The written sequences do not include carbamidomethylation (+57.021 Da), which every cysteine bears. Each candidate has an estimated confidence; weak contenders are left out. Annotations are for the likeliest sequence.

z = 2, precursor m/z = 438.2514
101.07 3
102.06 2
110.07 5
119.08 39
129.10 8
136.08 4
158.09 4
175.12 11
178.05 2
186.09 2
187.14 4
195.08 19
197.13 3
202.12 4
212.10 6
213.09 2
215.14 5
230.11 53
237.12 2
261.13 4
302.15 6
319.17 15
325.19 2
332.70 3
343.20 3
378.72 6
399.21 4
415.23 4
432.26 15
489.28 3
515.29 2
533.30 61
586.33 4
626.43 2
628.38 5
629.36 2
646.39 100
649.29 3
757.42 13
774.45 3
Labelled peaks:
y1 +R: 175.12
y3 +GS: 319.17
y4 +L: 432.26
y5 +T: 533.30
y6 +I: 646.39
y7 +Q: 774.45
b2 +TQ: 230.11
b3 +I: 343.20
y1-NH3: 158.09
y3-NH3: 302.15
y4-NH3: 415.23
y5-H2O: 515.29
y6-H2O: 628.38
y6-NH3: 629.36
y7-NH3: 757.42
y7-H2O++: 378.72
b2-H2O: 212.10
b2-NH3: 213.09
b3-H2O: 325.19
a2: 202.12
internal IT-CO: 187.14
internal IT-H2O: 197.13
internal IT: 215.14
immonium Q: 101.07
Assignment: TQITLGSR, probability 99%
Mods: none
Calculated monoisotopic mass: 874.4872 Da
Intensity explained: 75%
Cleavages seen: 6 of 7
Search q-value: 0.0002
Protein's organism: Homo sapiens
Order taken from the database: G6-S7

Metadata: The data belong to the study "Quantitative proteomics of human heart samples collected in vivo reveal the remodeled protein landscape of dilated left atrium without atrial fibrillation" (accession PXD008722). Origin (species): Homo sapiens. Sample details: material: right atrium biopsy; clinical group: mitral valve regurgitation; fraction: 6. The protein sample was treated with trypsin for digestion. Peptides were fragmented with HCD and the spectra were recorded on Q Exactive.